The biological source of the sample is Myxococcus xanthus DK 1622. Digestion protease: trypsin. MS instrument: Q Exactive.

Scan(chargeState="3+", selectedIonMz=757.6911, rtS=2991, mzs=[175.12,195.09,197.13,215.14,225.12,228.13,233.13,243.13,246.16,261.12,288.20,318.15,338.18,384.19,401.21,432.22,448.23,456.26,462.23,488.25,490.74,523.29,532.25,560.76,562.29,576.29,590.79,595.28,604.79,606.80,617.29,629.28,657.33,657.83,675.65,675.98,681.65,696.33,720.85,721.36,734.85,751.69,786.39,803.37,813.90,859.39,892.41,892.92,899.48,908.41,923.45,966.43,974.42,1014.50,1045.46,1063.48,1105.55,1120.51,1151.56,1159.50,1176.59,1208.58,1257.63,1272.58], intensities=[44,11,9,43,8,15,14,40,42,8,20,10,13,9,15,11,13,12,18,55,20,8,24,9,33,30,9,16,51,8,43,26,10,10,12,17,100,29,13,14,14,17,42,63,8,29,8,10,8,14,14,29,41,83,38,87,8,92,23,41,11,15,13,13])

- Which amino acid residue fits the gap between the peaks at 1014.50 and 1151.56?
  It works out to 137.06, which fits histidine (H) (residue mass 137.06).

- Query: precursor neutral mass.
  Take the m/z, subtract 1.00728, multiply what remains by 3, and you get 2270.051 Da.

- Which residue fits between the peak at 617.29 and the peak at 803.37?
  The spacing comes out at 186.08. That corresponds to tryptophan (W), residue mass 186.08.

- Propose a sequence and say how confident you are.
    LDARPQAFDHGPYWESPER (confidence 99%)

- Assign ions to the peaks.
  175.12 y1 | 401.21 y3 | 488.25 y4 | 617.29 y5 | 803.37 y6 | 966.43 y7 | 1063.48 y8 | 532.25 y8++ | 1120.51 y9 | 560.76 y9++ | 629.28 y10++ | 908.41 y15++ | 681.65 y17+++ | 456.26 b4 | 899.48 b8 | 1014.50 b9 | 1151.56 b10 | 576.29 b10++ | 1208.58 b11 | 604.79 b11++ | 734.85 b13++ | 892.41 b15++ | 384.19 y3-NH3 | 751.69 parent-H2O+++ | 195.09 int(HG) | 233.13 int(PY-CO) | 261.12 int(PY) | 318.15 int(GPY) | 892.92 b15++ isotope